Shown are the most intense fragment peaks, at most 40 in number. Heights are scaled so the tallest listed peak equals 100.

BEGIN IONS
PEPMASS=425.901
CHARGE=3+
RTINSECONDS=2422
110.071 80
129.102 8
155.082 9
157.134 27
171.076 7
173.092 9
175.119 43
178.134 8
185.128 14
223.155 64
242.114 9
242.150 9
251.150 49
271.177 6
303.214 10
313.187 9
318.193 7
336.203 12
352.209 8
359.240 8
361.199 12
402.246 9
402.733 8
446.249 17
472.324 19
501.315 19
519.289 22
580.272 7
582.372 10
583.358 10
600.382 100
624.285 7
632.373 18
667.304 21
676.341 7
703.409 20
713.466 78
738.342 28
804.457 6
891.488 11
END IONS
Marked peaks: 175.119 [y1] | 303.214 [y2] | 519.289 [y4] | 632.373 [y5] | 703.409 [y6] | 352.209 [y6^2] | 804.457 [y7] | 402.733 [y7^2] | 891.488 [y8] | 446.249 [y8^2] | 173.092 [a2]
Candidate sequences: {"EAALSTALSEKR": "99%"}
Modified residues: none; Chemical formula: C53H94N16O20; Calculated mass: 1274.6830 Da; Matched intensity: 21%; Bonds covered: 7 of 11; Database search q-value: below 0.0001; Protein: Prelamin-A/C (LMNA, P02545); Protein's organism: Homo sapiens; Residues the ladder does not order: E1-L4, S9-E10
Likely co-fragmented peptide: HVVPNEVVVQR, 3+, precursor 425.91. Ions: 336.203 [b3] | 402.246 [y3] | 501.315 [y4] | 600.382 [y5] | 676.341 [b6]

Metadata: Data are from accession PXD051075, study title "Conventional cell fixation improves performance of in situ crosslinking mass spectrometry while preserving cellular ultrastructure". Species listed for the study: Escherichia coli and Homo sapiens. Sample details: strain: A549; material: cells; treatment: no fixation; dose: 1 mM labeling reagent; time: 30 min labeling; medium: Ham's F-12K with 10% FBS. The protein sample was treated with trypsin for digestion. Peptides were fragmented with HCD and the spectra were recorded on Orbitrap Eclipse.